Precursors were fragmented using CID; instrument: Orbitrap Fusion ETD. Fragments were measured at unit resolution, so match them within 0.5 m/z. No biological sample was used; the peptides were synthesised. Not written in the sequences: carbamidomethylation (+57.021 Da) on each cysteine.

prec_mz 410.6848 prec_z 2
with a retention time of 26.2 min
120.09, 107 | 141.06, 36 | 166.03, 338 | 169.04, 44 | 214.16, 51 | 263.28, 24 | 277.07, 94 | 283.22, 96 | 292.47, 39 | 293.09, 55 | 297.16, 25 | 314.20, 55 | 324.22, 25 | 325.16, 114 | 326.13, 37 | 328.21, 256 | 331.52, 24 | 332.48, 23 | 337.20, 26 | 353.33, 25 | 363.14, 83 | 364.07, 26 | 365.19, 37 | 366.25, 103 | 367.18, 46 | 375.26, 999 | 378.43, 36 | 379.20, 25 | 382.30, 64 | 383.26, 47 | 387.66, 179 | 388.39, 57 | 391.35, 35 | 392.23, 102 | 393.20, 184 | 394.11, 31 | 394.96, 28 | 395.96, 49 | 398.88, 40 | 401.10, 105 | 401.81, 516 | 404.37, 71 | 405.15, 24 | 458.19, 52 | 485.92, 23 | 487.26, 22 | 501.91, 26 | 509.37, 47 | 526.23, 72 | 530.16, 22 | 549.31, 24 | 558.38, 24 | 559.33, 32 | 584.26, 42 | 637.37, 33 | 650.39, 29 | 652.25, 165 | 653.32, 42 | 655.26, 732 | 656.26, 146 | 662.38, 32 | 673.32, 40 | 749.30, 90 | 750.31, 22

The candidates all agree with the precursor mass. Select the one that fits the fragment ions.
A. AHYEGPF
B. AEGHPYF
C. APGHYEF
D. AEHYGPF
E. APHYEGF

Best fit: C
Matching the b and y ions to the spectrum gives 7 for A, 6 for B, 11 for C, 7 for D and 7 for E.

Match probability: 99%
Peak annotations: Imm-F (120.09), a2 (141.06), y1 (166.03), b2 (169.04), y2-H2O (277.07), b6²⁺ (328.21), b4 (363.14), b4+i (364.07), y6-H2O²⁺ (366.25), y6²⁺ (375.26), precursor-H2O²⁺ (401.81), y3 (458.19), b5 (526.23), y5 (652.25), y5+i (653.32), b6 (655.26), b6+i (656.26), y6 (749.30), y6+i (750.31)